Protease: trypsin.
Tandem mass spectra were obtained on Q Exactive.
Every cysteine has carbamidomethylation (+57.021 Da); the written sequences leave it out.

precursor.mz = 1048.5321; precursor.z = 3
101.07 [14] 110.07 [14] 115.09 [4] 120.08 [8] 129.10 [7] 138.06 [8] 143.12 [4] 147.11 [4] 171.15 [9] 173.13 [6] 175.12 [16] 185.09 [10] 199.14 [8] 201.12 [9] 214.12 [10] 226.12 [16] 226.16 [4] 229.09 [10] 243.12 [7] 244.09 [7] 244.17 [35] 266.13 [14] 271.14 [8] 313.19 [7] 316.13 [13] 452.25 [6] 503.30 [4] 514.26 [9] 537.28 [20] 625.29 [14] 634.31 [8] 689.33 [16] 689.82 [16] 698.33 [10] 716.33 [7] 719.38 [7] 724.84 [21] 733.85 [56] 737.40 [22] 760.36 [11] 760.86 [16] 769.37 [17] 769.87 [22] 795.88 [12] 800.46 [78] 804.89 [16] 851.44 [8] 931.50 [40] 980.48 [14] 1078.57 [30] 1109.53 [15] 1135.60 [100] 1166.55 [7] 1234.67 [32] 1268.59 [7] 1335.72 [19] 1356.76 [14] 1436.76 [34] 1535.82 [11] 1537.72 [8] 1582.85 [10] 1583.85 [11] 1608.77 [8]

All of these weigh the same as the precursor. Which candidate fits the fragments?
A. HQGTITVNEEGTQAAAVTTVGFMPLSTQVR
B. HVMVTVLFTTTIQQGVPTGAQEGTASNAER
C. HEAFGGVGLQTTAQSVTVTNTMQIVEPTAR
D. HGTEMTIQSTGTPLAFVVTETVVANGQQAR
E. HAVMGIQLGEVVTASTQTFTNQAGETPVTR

The answer is A, HQGTITVNEEGTQAAAVTTVGFMPLSTQVR.

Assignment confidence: 99%
Peak assignments: 101.07 is imm Q; 110.07 is imm H; 120.08 is imm F; 173.13 is internal TV-CO; 175.12 is y1; 201.12 is internal TV; 214.12 is internal VN; 244.09 is internal NE; 266.13 is b2; 271.14 is internal QAA; 313.19 is internal AAAV; 503.30 is y4; 537.28 is b5; 625.29 is b12-H2O 2+; 634.31 is b12 2+; 689.33 is b13-H2O 2+; 689.82 is b13-NH3 2+; 698.33 is b13 2+; 719.38 is b7-H2O; 724.84 is b14-H2O 2+; 733.85 is b14 2+; 737.40 is b7; 760.36 is b15-H2O 2+; 760.86 is b15-NH3 2+; 769.37 is b15 2+; 769.87 is b15 2+ iso1; 795.88 is b16-H2O 2+; 800.46 is y7; 804.89 is b16 2+; 851.44 is b8; 931.50 is y8; 980.48 is b9; 1078.57 is y9; 1109.53 is b10; 1135.60 is y10; 1166.55 is b11; 1234.67 is y11; 1335.72 is y12; 1436.76 is y13; 1535.82 is y14; 1537.72 is b15; 1608.77 is b16